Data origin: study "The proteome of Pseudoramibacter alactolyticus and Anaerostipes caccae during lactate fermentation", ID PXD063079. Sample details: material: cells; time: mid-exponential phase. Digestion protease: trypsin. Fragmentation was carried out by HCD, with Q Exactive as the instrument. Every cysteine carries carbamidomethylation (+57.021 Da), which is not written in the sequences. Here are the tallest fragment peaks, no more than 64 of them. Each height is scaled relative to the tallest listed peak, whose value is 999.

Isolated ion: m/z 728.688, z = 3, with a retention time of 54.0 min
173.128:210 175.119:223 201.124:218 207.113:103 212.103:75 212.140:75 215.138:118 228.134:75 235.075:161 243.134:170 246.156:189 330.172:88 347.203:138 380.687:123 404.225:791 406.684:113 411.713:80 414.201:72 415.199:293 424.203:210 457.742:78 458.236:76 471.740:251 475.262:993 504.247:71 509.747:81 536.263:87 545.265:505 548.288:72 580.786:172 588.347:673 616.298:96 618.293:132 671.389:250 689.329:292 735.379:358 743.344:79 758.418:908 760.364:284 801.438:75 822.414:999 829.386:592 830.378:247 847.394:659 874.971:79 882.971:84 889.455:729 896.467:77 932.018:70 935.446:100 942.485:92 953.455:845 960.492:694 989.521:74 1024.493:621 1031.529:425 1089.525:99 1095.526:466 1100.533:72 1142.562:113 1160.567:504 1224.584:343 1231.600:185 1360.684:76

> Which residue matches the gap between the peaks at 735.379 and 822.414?
The step is 87.035; serine (S) has residue mass 87.032 and matches it.

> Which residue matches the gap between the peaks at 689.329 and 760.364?
Between the peaks lies a gap of 71.035, matching alanine (A), for which the residue mass is 71.037.

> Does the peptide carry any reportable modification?
Yes, it bears oxidation on M1 and oxidation on M15.

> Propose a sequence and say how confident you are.
M[Oxidation]KDLNAASIEAAMSM[Oxidation]IAGTAR, probability 99%

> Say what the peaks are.
y1 175.119
y2 246.156
y3 347.203
y4 404.225
y5 475.262
y6 588.347
y7 735.379
y8 822.414
y8²⁺ 411.713
y9 953.455
y10 1024.493
y11 1095.526
b4 504.247
b5 618.293
b6 689.329
b7 760.364
b7²⁺ 380.687
b8 847.394
b8²⁺ 424.203
b9 960.492
b10 1089.525
b10²⁺ 545.265
b11 1160.567
b11²⁺ 580.786
b12 1231.600
b12²⁺ 616.298
y5-NH3 458.236
y8-CH4SO 758.418
y9-CH4SO 889.455
y9-H2O 935.446
y11-CH4SO 1031.529
y14-CH4SO 1360.684
b2-CH4SO 212.140
b7-NH3 743.344
b8-H2O 829.386
b8-NH3 830.378
b8-H2O²⁺ 415.199
b9-H2O²⁺ 471.740
b10-H2O²⁺ 536.263
b11-H2O 1142.562
internal SI-CO 173.128
internal SI 201.124
internal IE-CO 215.138
internal LN 228.134
internal SM[Oxidation] 235.075
internal IE 243.134
internal DLNA 414.201

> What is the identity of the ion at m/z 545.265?
The ion b10²⁺ accounts for m/z 545.265: the first 10 residues (MKDLNAASIE), charge 2+.

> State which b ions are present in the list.
b4, b5, b6, b7, b8, b9, b10, b11 and b12.

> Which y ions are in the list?
y1, y2, y3, y4, y5, y6, y7, y8, y9, y10 and y11.

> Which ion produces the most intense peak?
The peak at m/z 822.414 comes from y8, that is, the last 8 residues (SMIAGTAR), charge 1+.